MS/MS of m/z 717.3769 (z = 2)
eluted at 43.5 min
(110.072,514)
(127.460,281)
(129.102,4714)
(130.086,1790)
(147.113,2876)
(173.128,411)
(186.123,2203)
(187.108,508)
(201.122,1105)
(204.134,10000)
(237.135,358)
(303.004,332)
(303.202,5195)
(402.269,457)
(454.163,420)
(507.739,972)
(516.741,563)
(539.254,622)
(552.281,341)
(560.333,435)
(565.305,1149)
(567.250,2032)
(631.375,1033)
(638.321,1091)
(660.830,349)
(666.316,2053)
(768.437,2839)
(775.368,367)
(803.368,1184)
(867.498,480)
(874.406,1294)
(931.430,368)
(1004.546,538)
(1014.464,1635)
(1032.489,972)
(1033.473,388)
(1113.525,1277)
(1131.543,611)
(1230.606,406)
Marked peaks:
- imm H, 110.072
- y(1)-H2O, 129.102
- y(1)-NH3, 130.086
- y(1), 147.113
- a(2), 173.128
- y(2)-H2O, 186.123
- y(2)-NH3, 187.108
- b(2), 201.122
- y(2), 204.134
- internal HV, 237.135
- y(3), 303.202
- y(4), 402.269
- b(11)-H2O²⁺, 507.739
- b(11)²⁺, 516.741
- a(6), 539.254
- y(6), 560.333
- b(6), 567.250
- y(7), 631.375
- a(7), 638.321
- y(14)²⁺, 660.830
- b(7), 666.316
- y(8), 768.437
- b(8), 803.368
- y(9), 867.498
- b(9), 874.406
- b(10), 931.430
- y(10), 1004.546
- b(11)-H2O, 1014.464
- b(11), 1032.489
- b(12)-H2O, 1113.525
- b(12), 1131.543
- b(13), 1230.606
Putative IDs:
1) LSGGDHVHAGTVVGK [secure, 99%]
Modifications: none
Monoisotopic mass: 1432.7423 Da
Error: -2.1 ppm
Matched intensity: 94%
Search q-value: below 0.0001
From protein: Ribulose bisphosphate carboxylase large chain (rbcL, P27066)
Residues: 320-334
Taxon: Glycine max
Precursor neutral mass: 1432.739 Da

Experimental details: Species: Glycine max. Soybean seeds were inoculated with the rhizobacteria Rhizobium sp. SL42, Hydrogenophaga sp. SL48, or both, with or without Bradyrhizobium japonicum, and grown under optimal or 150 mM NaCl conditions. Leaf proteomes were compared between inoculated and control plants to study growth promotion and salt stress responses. Sample conditions: material: leaf; setting: growth chamber, vermiculite; time: 28 days after planting. Protein cleavage by trypsin. Acquired on Q Exactive HF.